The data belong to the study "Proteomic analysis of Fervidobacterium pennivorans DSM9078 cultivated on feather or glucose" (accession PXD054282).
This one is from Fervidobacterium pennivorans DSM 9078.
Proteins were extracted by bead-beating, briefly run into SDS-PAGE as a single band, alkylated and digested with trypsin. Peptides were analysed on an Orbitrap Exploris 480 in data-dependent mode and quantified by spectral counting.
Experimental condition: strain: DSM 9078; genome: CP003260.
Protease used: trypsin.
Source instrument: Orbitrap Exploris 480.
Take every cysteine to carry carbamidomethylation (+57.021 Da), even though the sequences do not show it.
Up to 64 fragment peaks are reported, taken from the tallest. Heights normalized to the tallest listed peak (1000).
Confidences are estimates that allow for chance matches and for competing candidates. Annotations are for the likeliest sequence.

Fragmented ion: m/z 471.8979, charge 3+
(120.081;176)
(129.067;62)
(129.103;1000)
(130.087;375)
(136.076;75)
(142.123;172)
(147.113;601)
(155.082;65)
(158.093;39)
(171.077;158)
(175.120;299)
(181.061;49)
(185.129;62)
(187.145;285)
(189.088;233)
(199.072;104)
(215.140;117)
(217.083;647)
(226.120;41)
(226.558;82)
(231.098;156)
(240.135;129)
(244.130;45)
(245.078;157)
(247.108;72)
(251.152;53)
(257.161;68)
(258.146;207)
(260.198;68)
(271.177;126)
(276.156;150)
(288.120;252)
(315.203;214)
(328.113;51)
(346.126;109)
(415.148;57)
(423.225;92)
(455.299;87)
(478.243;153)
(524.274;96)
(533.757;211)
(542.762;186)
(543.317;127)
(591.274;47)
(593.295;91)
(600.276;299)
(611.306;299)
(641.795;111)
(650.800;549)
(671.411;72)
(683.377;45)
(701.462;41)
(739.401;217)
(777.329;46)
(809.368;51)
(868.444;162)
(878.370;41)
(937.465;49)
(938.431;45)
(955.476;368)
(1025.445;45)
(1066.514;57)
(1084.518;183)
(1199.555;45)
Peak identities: {"147.113": "y1", "276.156": "y2", "423.225": "y3", "524.274": "y4", "611.306": "y5", "739.401": "y6", "868.444": "y7", "955.476": "y8", "478.243": "y8^2", "1084.518": "y9", "542.762": "y9^2", "1199.555": "y10", "600.276": "y10^2", "650.800": "y11^2", "215.140": "b2", "129.103": "y1-H2O", "130.087": "y1-NH3", "258.146": "y2-H2O", "593.295": "y5-H2O", "937.465": "y8-H2O", "1066.514": "y9-H2O", "533.757": "y9-H2O^2", "591.274": "y10-H2O^2", "641.795": "y11-H2O^2", "187.145": "a2", "171.077": "int. ST-H2O", "189.088": "int. ST", "199.072": "int. TD-H2O", "217.083": "int. TD", "245.078": "int. DE", "328.113": "int. TDE-H2O", "346.126": "int. TDE", "120.081": "F immonium"}
Best candidate: ITDESEKSTFEK
Match confidence: high, 99%
Close rivals: none
Mods: none
Formula: C60H96N14O25
Bonds covered: 11 of 11
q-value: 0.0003
Protein: Carbohydrate ABC transporter membrane protein 2, CUT1 family (Ferpe_0195, H9UA03)
Residues: 189-200